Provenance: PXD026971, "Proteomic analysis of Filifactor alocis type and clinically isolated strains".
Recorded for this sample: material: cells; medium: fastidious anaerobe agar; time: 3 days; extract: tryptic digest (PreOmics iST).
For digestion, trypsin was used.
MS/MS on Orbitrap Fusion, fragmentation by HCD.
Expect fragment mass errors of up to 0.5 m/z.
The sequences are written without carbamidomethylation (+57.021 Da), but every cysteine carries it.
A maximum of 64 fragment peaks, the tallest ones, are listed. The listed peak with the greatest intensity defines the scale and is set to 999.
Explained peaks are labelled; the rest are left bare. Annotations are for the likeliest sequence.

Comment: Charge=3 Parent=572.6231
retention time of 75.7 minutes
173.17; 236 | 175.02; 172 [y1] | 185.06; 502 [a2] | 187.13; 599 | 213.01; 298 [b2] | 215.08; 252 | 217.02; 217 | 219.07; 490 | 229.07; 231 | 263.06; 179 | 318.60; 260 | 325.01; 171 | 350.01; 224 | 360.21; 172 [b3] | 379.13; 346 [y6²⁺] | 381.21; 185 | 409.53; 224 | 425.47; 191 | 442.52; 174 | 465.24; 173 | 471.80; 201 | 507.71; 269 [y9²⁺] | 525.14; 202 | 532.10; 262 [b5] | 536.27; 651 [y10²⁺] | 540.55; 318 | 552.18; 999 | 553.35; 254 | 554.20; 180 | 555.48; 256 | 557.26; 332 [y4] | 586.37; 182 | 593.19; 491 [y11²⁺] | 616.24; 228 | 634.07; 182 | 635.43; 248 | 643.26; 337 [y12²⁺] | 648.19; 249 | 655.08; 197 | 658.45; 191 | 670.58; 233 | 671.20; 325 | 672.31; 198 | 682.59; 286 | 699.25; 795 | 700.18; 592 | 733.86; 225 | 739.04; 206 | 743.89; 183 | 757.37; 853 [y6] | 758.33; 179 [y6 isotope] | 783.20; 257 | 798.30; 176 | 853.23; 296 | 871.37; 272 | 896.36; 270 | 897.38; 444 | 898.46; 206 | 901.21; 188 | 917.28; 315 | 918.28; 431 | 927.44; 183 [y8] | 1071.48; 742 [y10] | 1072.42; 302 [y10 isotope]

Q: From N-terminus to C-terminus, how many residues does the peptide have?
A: 16 residues in total.

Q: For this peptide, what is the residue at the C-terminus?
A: R = arginine.

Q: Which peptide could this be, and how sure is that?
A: DPFATIGSGISLNHMR (firm)

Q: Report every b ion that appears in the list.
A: b2, b3 and b5.

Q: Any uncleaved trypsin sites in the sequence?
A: None present.

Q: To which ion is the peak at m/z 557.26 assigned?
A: m/z 557.26 is y4: the last 4 residues (NHMR), charge 1+.

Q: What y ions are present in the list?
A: y1, y4, y6, y8, y9, y10, y11 and y12.